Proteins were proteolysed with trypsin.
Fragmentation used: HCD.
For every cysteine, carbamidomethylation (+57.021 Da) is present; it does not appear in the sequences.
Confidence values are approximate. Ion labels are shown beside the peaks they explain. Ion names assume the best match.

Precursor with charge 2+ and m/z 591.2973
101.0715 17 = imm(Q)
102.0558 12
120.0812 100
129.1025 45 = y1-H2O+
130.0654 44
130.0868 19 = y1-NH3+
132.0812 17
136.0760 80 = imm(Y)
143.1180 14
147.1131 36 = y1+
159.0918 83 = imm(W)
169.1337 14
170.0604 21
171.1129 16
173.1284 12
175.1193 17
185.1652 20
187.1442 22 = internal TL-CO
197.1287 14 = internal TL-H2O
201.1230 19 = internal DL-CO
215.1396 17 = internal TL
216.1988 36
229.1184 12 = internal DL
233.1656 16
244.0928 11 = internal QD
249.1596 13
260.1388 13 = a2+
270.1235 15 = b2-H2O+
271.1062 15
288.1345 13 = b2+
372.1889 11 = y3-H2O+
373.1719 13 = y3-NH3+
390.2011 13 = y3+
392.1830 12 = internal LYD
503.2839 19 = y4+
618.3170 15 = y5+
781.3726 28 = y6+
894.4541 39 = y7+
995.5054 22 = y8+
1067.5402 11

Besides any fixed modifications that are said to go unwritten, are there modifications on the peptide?
None to report.

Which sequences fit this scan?
WTLYDLQDK
How sure: firm
Also possible: none found